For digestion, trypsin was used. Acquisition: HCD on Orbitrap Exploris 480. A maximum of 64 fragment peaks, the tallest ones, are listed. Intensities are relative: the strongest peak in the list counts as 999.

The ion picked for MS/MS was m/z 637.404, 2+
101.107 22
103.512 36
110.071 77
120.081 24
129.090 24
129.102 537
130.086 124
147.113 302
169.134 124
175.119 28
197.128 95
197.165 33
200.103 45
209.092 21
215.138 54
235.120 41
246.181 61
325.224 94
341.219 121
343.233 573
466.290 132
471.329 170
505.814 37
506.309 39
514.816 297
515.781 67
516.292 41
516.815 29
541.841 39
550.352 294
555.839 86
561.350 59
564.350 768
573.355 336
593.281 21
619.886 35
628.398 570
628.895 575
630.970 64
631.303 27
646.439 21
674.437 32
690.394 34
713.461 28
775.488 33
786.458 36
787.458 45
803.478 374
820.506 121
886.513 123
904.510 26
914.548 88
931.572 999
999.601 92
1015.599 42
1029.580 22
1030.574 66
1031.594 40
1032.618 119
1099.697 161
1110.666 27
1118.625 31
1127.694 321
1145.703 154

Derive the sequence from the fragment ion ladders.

The precursor ion at m/z 637.404 carries charge 2+, so its neutral mass is 1272.793 Da.

y ladder, starting at 19.018 for water plus a proton, read from the C-terminus:
y1 147.113: +128.095 = K
y2 246.181: +99.068 = V
y3 343.233: +97.052 = P
y4 471.329: +128.096 = K
y6 713.461: +242.132 = a mass that would fit E + L/I, or K + N
y8 1032.618: +319.157 = a mass that would fit R + Y
y9 1145.703: +113.085 = L/I
Spacing between the final y ion and MH+: 128.10 = K

b series, N-terminal end first, starting from the mass of a proton (1.007):
b? 561.350: +560.343 = an unassigned stretch
b? 674.437: +113.087 = L/I
b? 803.478: +129.041 = E
b? 931.572: +128.094 = K
b? 1127.694: +196.122 = a mass that would fit P + V
MH+ - H2O - last b ion: 128.10 = K

The steps fix KL[gap 319.157]LEKPVK, where a mass stands for residues that they leave open. Each L may be isoleucine.

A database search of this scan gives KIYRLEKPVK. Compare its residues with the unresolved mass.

Gap 319.157 -> YR (319.164)
Its calculated mass is 1272.792 Da, and the precursor gives 1272.793.

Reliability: almost certain
Peaks accounted for: 101.107 a1, 129.102 y1-H2O, 130.086 y1-NH3, 147.113 y1, 169.134 int PV-CO, 197.128 int PV, 246.181 y2, 325.224 y3-H2O, 343.233 y3, 466.290 b7++, 471.329 y4, 505.814 b8-H2O++, 514.816 b8++, 516.815 y8++, 555.839 b9-NH3++, 561.350 b4, 564.350 b9++, 573.355 y9++, 628.398 parent-H2O++, 628.895 parent-NH3++, 646.439 a5, 674.437 b5, 713.461 y6, 775.488 a6, 786.458 b6-NH3, 803.478 b6, 914.548 b7-NH3, 931.572 b7, 1015.599 y8-NH3, 1032.618 y8, 1099.697 a9, 1110.666 b9-NH3, 1127.694 b9, 1145.703 y9